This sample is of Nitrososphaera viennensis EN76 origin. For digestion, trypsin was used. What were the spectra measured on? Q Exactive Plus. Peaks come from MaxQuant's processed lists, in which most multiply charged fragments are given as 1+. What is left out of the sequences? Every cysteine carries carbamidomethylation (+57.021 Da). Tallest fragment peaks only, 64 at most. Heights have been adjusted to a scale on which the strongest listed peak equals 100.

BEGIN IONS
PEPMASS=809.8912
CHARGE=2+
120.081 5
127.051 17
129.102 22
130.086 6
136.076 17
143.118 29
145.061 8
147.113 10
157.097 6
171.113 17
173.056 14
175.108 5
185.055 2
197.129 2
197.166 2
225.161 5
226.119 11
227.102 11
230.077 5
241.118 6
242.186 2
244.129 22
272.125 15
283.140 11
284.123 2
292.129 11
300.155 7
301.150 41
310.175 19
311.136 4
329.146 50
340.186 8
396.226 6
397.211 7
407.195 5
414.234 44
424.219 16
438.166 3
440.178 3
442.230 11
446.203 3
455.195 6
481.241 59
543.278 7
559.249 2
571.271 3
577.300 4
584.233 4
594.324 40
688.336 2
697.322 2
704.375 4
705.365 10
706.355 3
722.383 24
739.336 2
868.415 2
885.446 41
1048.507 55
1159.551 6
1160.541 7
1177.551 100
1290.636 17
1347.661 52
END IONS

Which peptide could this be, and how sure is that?
N[+0.9840]GVGIEYYQLGNYK, firm, 98%

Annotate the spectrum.
147.11 y1
310.18 y2
424.22 y3
481.24 y4
594.32 y5
722.38 y6
885.45 y7
1048.51 y8
1177.55 y9
1290.64 y10
1347.66 y11
173.06 b2
272.13 b3
329.15 b4
442.23 b5
571.27 b6
129.10 y1-H2O
130.09 y1-NH3
407.20 y3-NH3
577.30 y5-NH3
868.42 y7-NH3
1159.55 y9-H2O
311.14 b4-H2O
145.06 a2
244.13 a3
301.15 a4
414.23 a5
543.28 a6
143.12 int. GI-CO
157.10 int. GV
171.11 int. GI
292.13 int. YQ
300.16 int. GIE
455.20 int. YYQ
584.23 int. EYYQ
136.08 immonium Y

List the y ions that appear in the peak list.
y1, y2, y3, y4, y5, y6, y7, y8, y9, y10 and y11.

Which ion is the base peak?
The signal at m/z 1177.551 corresponds to y9, namely the last 9 residues (EYYQLGNYK), charge 1+.

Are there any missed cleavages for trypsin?
No site was missed.

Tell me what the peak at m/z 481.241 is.
m/z 481.241 is assigned as y4, that is, the last 4 residues (GNYK), charge 1+.